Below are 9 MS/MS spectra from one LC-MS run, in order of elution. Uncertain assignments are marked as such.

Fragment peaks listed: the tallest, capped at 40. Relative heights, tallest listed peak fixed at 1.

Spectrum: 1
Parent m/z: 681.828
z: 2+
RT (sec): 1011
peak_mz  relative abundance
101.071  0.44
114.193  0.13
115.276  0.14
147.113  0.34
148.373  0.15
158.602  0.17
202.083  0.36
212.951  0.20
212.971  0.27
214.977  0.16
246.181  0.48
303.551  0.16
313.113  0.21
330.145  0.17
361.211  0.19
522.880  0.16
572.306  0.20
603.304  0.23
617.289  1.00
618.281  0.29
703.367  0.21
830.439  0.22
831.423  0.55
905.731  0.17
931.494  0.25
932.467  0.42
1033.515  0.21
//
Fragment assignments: y1 +K at 147.113, y2 +V at 246.181, y3 +N(deam) at 361.211, y6 +VQD at 703.367, y8 +GA at 831.423, y9 +T at 932.467, y10 +T at 1033.515, b2 +SN at 202.083, b3 +Q at 330.145, b3-NH3 at 313.113, imm(Q) at 101.071
Candidates:
1. SNQTTGAVQDN(deam)VK (prob. 0.98)
Molecular formula: C54H91N17O24
Explained intensity: 48%
Stretches of unproven order: S1-N2, G6-A7, V8-D10

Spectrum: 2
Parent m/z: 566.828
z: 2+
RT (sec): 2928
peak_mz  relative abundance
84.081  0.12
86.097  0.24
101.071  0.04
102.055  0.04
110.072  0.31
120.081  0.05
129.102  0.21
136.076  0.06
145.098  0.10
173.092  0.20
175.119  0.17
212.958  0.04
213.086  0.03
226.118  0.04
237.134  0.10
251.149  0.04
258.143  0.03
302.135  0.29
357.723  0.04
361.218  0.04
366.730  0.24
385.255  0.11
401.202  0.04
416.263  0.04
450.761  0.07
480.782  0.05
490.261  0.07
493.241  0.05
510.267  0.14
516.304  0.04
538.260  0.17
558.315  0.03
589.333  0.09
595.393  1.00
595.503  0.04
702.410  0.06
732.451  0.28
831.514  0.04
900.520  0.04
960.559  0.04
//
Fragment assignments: y1 +R at 175.119, y3 +PL at 385.255, y5 +PI at 595.393, y6 +H at 732.451, y6++ at 366.730, y7 +V at 831.514, y7++ at 416.263, y8 +E at 960.559, y8++ at 480.782, y9++ +A at 516.304, b2 +TA at 173.092, b3 +E at 302.135, b4 +V at 401.202, b5 +H at 538.260, a2 at 145.098, a5 at 510.267, parent-NH3++ at 558.315, int VH at 237.134, imm(L/I) at 86.097, imm(E) at 102.055, imm(H) at 110.072
Candidates:
1. TAEVHPIPLR (prob. 0.99)
Molecular formula: C51H85N15O14
Explained intensity: 76%
Stretches of unproven order: P6-I7, P8-L9

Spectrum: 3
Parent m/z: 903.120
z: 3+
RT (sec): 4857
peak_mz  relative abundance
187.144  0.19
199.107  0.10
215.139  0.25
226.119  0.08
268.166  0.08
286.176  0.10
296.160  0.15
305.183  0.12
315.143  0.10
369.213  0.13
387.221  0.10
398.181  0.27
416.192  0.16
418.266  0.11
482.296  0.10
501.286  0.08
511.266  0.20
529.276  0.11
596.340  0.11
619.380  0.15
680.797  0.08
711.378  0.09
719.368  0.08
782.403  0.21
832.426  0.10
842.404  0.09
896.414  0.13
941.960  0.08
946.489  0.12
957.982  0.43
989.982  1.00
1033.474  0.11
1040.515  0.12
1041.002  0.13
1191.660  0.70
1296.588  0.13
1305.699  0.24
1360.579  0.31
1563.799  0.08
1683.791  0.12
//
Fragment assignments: y7 at 896.414, y8 +H at 1033.474, y11 +PDD at 1360.579, y11++ at 680.797, y14 +PII at 1683.791, y14++ at 842.404, y17++ +PPT at 989.982, b3 +AGW at 315.143, b4 +T at 416.192, b5 +I at 529.276, y11-CH4SO at 1296.588, y17-CH4SO++ at 957.982, b4-H2O at 398.181, b5-H2O at 511.266, b7-H2O at 711.378, int TI-CO at 187.144, int TP at 199.107, int TI at 215.139, int TPP at 296.160, int PPTPII at 619.380
Candidates:
1. AGWTIVTPPTPIIPDDHPLW(diox)M(ox)SSK (prob. 0.35)

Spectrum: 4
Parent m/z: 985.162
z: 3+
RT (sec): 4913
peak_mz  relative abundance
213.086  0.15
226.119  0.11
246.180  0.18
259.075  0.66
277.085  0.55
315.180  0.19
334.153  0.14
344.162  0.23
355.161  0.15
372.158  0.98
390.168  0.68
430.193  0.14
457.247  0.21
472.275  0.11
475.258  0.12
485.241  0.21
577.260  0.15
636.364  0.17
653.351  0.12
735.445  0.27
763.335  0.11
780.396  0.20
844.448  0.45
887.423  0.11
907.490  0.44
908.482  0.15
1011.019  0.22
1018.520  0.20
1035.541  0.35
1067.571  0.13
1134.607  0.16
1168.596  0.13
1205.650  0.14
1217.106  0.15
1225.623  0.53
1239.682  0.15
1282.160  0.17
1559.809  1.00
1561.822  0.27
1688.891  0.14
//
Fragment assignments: y2 +VK at 246.180, y6 at 636.364, y7 +V at 735.445, y9 +GD at 907.490, y10 +Q at 1035.541, y11 +V at 1134.607, y12 +A at 1205.650, y15 +PQE at 1559.809, y15++ at 780.396, y16++ +K at 844.448, y18++ +FW at 1011.019, y19++ +I at 1067.571, y21++ +SD at 1168.596, y22++ +N at 1225.623, y23++ +I at 1282.160, b2 +EM(ox) at 277.085, b3 +L at 390.168, y10-NH3 at 1018.520, y22-NH3++ at 1217.106, b2-CH4SO at 213.086, b2-H2O at 259.075, b3-H2O at 372.158, b4-H2O at 485.241, int PQ at 226.119, int WK at 315.180, int FW at 334.153, int PQE at 355.161, int INSD at 430.193
Candidates:
1. EM(ox)LINSDIFWKPQEAVQGDVGSFVVK selected as M+1 (prob. 0.99)
Molecular formula: C134H206N32O41S
Explained intensity: 83%
Stretches of unproven order: E1-M2, S6-D7, F9-W10, P12-E14, G18-D19, G21-V24, V25-K26

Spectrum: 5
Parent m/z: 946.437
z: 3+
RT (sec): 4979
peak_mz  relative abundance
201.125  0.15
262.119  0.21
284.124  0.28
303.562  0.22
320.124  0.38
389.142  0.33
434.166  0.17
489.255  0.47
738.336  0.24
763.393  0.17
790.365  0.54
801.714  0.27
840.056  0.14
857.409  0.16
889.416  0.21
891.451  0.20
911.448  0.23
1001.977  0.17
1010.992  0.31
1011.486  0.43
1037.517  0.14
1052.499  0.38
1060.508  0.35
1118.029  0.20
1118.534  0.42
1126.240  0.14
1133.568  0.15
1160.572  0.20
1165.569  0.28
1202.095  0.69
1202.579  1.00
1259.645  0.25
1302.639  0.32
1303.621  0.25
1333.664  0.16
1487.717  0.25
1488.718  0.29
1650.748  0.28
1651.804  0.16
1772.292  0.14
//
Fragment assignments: y3 +WQR at 489.255, y5 +WD at 790.365, y6 +V at 889.416, y7 +Y at 1052.499, y8 +L at 1165.569, y9 +H at 1302.639, y11 +GQ(deam) at 1488.718, y14++ +GLY at 911.448, y16++ +EA at 1011.486, y18++ +DV at 1118.534, y20++ +PA at 1202.579, b3 +DGF at 320.124, b4 +N at 434.166, int FN at 262.119, int PAD at 284.124
Candidates:
1. DGFNPADVEAGLYGQ(deam)HLYVWDWQR (prob. 0.75)
2. DGFNPADVEAGLYGQHLYVWDWQR selected as M+1 (prob. 0.10)
The extra dalton could be deamidation or an isotope peak.

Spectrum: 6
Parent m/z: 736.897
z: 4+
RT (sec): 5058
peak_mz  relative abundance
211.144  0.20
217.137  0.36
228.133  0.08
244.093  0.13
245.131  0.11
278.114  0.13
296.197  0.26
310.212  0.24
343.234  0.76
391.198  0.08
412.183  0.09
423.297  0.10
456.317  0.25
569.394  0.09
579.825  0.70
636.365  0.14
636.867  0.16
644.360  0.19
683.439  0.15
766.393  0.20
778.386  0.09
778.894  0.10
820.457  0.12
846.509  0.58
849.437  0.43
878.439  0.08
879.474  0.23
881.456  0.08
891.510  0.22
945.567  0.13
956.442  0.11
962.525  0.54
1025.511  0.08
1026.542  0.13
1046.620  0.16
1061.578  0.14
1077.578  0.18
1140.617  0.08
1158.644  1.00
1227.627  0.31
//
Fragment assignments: y3 +PVK at 343.234, y4 +L at 456.317, y5 +L at 569.394, y6 +N at 683.439, y7 +Y at 846.509, y8 +V at 945.567, y9 +T at 1046.620, b11 at 1227.627, b14++ +EAE at 778.894, int LPV at 310.212, int YNL at 391.198, int LLPV at 423.297
Candidates:
1. AVDQ(deam)SVLLM(ox)RPEAELSAATVYNLLPVK (prob. 0.35)

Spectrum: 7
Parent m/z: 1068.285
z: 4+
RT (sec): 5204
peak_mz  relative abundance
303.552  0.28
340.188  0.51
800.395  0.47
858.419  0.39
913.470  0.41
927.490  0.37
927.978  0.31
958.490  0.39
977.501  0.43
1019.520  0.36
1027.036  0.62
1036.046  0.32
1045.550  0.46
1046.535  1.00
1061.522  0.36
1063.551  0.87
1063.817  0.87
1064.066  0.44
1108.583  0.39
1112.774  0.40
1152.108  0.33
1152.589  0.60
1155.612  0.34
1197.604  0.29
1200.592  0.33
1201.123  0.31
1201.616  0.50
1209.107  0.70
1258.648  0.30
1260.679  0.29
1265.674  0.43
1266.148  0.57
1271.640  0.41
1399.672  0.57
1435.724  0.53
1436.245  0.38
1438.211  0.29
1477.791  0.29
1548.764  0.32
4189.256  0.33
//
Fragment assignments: y16++ at 977.501, y17++ +V at 1027.036, y18++ +Y at 1108.583, y19++ +S at 1152.108, y21++ +LN(deam) at 1266.148, y24++ +PLE at 1435.724, b7 at 800.395, b8 +L at 913.470, b10 +EL at 1155.612, b12 +DE at 1399.672, b21++ at 1209.107, y9-NH3 at 1152.589, y26-H2O++ at 1548.764, b21-NH3++ at 1200.592, parent-H2O++++ at 1063.551, int EPL at 340.188
Candidates:
1. YSHDIALLELDEPLELN(deam)SYVTPIC(pam)IADRDYTNIFLK selected as M+1 (prob. 0.85)
2. YSHDIALLELDEPLELNSYVTPIC(pam)IADRDYTNIFLK selected as M+2 (prob. 0.05)
The extra dalton could be deamidation or an isotope peak.
Molecular formula: C194H298N44O62S
Explained intensity: 45%
Stretches of unproven order: Y1-L7, E9-L10, D11-E12, P13-E15, L16-N17, P22-K36

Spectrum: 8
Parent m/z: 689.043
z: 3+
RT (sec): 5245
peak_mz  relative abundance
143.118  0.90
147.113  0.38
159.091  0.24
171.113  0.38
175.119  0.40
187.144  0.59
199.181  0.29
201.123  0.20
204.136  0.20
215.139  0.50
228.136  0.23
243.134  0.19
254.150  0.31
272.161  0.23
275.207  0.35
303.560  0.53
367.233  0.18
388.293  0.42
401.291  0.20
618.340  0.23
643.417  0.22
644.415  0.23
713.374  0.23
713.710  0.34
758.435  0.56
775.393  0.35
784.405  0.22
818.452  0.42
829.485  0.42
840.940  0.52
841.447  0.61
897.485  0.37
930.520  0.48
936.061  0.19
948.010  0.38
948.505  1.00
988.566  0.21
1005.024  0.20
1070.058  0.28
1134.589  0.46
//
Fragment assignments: y1 +K at 147.113, y2 +K at 275.207, y3 +I at 388.293, y5 +DD at 618.340, y7 +TV at 818.452, y9 +GL at 988.566, y13++ at 784.405, y14++ +I at 840.940, y15++ +L at 897.485, y16++ +T at 948.010, b2 +GL at 171.113, b3 +T at 272.161, b8 at 948.505, b10 +EG at 1134.589, y13-H2O++ at 775.393, b3-H2O at 254.150, b4-H2O at 367.233, b8-H2O at 930.520, a2 at 143.118, int LT-CO at 187.144, int TV at 201.123, int LT at 215.139, imm(W) at 159.091, y14++ iso1 at 841.447
Candidates:
1. GLTLIELWEGLTVDDIKK with a sodium ion in place of a proton (+21.982 Da); the site is not settled (prob. 0.90)

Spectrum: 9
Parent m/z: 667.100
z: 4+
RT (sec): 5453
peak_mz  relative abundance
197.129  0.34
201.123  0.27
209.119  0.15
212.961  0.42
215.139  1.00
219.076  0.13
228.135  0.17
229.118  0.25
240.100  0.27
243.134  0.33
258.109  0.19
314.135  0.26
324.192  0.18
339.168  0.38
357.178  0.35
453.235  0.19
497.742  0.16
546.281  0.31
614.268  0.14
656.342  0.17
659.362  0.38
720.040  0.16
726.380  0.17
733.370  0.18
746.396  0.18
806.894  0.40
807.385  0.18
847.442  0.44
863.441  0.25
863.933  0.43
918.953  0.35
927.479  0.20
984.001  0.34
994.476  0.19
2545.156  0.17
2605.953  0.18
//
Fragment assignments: y4 at 546.281, y5 +L at 659.362, y6 +S at 746.396, y7 +T at 847.442, y8 +M(ox) at 994.476, y8++ at 497.742, y12++ at 733.370, y13++ +F at 806.894, y14++ +L at 863.441, y16++ +IQ at 984.001, y16+++ at 656.342, b2 +EI at 243.134, y15-NH3++ at 918.953, b3-H2O at 324.192, b4-H2O at 453.235, a2 at 215.139, int SL at 201.123, int QV at 228.135, int VE at 229.118, int EQ-H2O at 240.100, int EQ at 258.109, int VEQ-H2O at 339.168, int VEQ at 357.178
Candidates:
1. EIVEQVIQLFKDEVM(ox)TSLSHFR selected as M+1 (prob. 0.99)
Molecular formula: C119H190N30O37S
Explained intensity: 70%
Stretches of unproven order: E1-I2, V3-V6, I7-Q8, K11-V14, S19-R22

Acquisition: This one is from Bos taurus. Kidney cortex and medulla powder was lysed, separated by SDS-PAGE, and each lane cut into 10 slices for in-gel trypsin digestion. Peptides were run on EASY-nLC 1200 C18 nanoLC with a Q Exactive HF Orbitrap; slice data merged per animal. Cleavage enzyme: trypsin. The instrument was Q Exactive HF.